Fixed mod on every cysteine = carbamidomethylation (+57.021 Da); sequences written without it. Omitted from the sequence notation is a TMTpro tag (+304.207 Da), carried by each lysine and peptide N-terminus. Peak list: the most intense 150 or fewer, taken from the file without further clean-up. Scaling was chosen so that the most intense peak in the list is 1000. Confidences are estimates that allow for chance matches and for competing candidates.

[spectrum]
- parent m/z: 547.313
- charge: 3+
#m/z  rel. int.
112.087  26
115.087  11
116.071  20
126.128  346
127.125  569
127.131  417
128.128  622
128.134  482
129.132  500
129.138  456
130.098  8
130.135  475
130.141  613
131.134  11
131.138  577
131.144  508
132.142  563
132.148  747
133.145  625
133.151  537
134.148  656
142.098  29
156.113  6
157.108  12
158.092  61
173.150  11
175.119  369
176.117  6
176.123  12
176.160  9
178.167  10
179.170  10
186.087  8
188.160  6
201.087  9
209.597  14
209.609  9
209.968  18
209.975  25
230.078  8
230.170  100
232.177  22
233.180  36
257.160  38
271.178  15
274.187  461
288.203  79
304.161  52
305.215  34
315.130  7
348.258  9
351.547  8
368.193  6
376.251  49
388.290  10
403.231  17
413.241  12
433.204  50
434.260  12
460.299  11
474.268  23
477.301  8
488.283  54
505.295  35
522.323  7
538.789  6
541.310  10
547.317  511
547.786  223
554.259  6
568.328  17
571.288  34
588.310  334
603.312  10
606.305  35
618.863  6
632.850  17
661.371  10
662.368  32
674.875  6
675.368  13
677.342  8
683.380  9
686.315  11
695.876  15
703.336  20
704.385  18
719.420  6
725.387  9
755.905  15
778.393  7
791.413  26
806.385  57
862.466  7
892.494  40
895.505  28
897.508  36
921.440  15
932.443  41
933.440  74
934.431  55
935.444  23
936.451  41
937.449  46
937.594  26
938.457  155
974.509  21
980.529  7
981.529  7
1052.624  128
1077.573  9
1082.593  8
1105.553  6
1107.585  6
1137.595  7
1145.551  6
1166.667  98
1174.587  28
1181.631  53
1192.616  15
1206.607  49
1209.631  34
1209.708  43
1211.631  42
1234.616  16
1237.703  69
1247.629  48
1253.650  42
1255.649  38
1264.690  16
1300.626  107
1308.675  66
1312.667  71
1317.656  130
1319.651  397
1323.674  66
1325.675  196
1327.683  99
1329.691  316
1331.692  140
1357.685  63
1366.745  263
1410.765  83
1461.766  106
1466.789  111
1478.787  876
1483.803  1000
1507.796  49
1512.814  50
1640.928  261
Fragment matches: 175.119 y1 +R, 274.187 y2 +V, 403.231 y3 +E, 474.268 y4 +A, 588.310 y5 +N, 703.336 y6 +D, 568.328 y7++ +K, 1264.690 y8 +E, 632.850 y8++, 376.251 b1 +A, 505.295 b2 +E, 937.594 b3 +K, 1052.624 b4 +D, 1166.667 b5 +N, 1237.703 b6 +A, 1366.745 b7 +E, 157.108 y1-H2O, 158.092 y1-NH3, 257.160 y2-NH3, 571.288 y5-NH3, 686.315 y6-NH3, 460.299 b3-H2O++, 674.875 b7-H2O++, 675.368 b7-NH3++, 348.258 a1, 477.301 a2, 1209.708 a6, 541.310 precursor-H2O+++, 547.317 precursor+++, 315.130 internal NAE, 112.087 imm R-NH3, 305.215 tag ion, 126.128 reporter ion, 127.125 reporter ion, 127.131 reporter ion, 128.128 reporter ion, 128.134 reporter ion, 129.132 reporter ion, 129.138 reporter ion, 130.135 reporter ion, 130.141 reporter ion, 131.134 reporter ion, 131.138 reporter ion, 131.144 reporter ion, 132.142 reporter ion, 132.148 reporter ion, 133.145 reporter ion, 133.151 reporter ion, 134.148 reporter ion, 176.123 y1 isotope
Proposed peptide: AEKDNAEVR
Match probability: 0.99
Modifications: only the fixed ones
Chemical formula: C57[13C]14H120N16[15N]4O23
Theoretical neutral mass: 1638.9186 Da
Matched intensity: 64%
Backbone bonds with an ion: 8 of 8
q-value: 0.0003
Neutral mass: 1638.917 Da
Stretches of unproven order: none

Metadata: Taxon: Python bivittatus. Conditions of this sample: material: heart ventricle tissue; mixed: pooled feeding timepoints (TMT multiplex). Cleavage enzyme: trypsin. Instrument | Q Exactive HF-X. Multiply charged fragments may be listed at their singly charged m/z, since the data were charge-deconvoluted.